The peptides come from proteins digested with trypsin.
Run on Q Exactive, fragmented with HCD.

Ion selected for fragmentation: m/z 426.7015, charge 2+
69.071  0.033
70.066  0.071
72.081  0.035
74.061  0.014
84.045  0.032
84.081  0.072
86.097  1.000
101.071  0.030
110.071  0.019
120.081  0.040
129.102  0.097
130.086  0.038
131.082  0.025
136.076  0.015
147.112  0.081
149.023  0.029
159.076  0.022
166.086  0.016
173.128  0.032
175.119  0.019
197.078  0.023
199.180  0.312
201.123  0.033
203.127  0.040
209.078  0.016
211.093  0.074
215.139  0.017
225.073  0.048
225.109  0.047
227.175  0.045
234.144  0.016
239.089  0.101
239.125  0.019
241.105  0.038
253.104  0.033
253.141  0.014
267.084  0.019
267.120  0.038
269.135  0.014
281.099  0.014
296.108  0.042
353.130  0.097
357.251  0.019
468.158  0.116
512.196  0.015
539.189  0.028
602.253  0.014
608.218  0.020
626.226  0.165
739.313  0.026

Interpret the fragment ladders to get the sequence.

The precursor at m/z 426.7015 with charge 2+ has a neutral mass of 851.388 Da.

Here is the y series, read from the C-terminus and starting from water plus a proton (19.018):
y1 147.112: +128.094 = K
y2 296.108: +148.996 = C(+45.99)
y3 353.130: +57.022 = G
y4 468.158: +115.028 = a mass that would fit D
y5 539.189: +71.031 = A
y6 626.226: +87.037 = S
y7 739.313: +113.087 = L/I
From the last y ion to the whole peptide (MH+): 113.08 = L/I

That gives LLSA<115.028>GC[Methylthio]K; these steps do not settle the rest. L stands for leucine or isoleucine, which have the same mass.

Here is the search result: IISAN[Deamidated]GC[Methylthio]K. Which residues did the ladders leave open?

115.028 Da is N[Deamidated], whose residues add up to 115.027.
Peptide mass: 851.388 Da (calculated).

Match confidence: 0.99
Labelled peaks: immonium K-NH3 84.081; immonium L/I 86.097; y1-H2O 129.102; y1-NH3 130.086; int. SA-CO 131.082; y1 147.112; int. SA 159.076; int. IS-CO 173.128; a2 199.180; int. IS 201.123; b2 227.175; y2 296.108; y3 353.130; y4 468.158; y5 539.189; y6-H2O 608.218; y6 626.226; y7 739.313